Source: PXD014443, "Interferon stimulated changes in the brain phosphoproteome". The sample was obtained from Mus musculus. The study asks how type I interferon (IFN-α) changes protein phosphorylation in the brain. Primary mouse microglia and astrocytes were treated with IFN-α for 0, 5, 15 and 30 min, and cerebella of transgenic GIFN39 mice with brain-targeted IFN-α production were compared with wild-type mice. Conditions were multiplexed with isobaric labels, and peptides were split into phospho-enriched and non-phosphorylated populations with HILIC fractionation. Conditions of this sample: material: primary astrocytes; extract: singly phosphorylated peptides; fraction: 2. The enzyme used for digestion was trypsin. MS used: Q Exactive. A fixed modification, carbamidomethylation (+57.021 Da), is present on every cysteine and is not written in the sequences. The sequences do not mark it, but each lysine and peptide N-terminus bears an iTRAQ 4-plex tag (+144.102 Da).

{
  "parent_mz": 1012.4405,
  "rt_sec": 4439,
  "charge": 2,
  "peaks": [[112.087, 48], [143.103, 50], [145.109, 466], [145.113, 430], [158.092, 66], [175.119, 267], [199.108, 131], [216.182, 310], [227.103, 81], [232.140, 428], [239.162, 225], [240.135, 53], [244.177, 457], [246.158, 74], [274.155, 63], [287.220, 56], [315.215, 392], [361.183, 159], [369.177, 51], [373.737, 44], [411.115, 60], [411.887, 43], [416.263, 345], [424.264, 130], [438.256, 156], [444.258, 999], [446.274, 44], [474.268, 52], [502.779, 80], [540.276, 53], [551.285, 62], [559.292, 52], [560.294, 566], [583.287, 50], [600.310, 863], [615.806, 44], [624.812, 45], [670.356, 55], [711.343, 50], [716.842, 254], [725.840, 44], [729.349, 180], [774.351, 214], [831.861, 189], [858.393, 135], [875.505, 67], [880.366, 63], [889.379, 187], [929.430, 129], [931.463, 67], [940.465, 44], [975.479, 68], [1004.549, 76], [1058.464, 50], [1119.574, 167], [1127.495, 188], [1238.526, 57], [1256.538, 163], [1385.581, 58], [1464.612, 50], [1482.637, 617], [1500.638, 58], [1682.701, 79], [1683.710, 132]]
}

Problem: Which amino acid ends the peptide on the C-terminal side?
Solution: The residue is arginine (R).

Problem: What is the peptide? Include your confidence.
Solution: VAEPEES(+79.97)EAEEPAAEGR [99%]

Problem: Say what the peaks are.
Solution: 112.087 -> imm(R-NH3) | 145.109 -> tag ion | 158.092 -> y1-NH3 | 175.119 -> y1 | 199.108 -> EP-CO internal | 216.182 -> a1 | 227.103 -> EP internal | 232.140 -> y2 | 240.135 -> PAA internal | 244.177 -> b1 | 287.220 -> a2 | 315.215 -> b2 | 361.183 -> y3 | 369.177 -> EPAA internal | 416.263 -> a3 | 444.258 -> b3 | 583.287 -> y6-NH3 | 600.310 -> y6 | 670.356 -> b5 | 711.343 -> y7-H2O | 729.349 -> y7 | 858.393 -> y8 | 929.430 -> y9 | 1058.464 -> y10 | 1127.495 -> y11-H3PO4 | 1256.538 -> y12-H3PO4 | 1385.581 -> y13-H3PO4 | 1482.637 -> y14-H3PO4 | 1682.701 -> y16-H3PO4 | 1683.710 -> y16-H3PO4 iso1

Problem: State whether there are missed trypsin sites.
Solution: Zero.

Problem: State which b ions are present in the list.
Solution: b1, b2, b3 and b5.

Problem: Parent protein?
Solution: Matrix-remodeling-associated protein 7 (Mxra7, Q9CZH7), residues 73 to 89.

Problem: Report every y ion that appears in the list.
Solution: y1, y2, y3, y6, y7, y8, y9 and y10.